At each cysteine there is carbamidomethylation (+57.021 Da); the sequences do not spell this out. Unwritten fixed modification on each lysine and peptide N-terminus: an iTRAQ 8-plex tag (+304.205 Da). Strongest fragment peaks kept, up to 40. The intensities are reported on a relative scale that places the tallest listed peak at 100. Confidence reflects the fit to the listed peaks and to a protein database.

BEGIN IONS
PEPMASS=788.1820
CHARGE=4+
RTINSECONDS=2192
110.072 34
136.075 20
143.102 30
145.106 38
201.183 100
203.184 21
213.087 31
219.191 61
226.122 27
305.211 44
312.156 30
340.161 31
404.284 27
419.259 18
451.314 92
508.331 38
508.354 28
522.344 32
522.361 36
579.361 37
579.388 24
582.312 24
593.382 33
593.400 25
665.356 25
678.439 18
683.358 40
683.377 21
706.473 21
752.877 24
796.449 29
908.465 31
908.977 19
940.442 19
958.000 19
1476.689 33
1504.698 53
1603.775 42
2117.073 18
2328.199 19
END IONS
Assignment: VYDEELQEGHVLVVPQNFAVAGK
Estimated confidence: 90%
PTMs: only the fixed ones; Molecular formula: C129[13C]14H225N35[15N]2O42; Bond coverage: 10 of 22
Ion assignments: y1 451.314 | y2 508.331 | y3 579.388 | y4 678.439 | b1 404.284 | b5 940.442 | b10 1504.698 | b10++ 752.877 | b11 1603.775 | b13++ 908.465 | b14++ 958.000 | immonium H 110.072 | immonium Y 136.075 | cleaved tag 305.211
Further peaks fit a co-eluting peptide: GGYTISDNSTGNKPDVILIGTGSELEIAAK [z=5] - b3 582.312 | y3 593.382 | b4 683.358 | y4 706.473 | b17 2328.199

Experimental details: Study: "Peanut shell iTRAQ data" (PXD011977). organism=Arachis hypogaea. Cleavage enzyme: trypsin. Measurements were performed with TripleTOF 5600 as the instrument.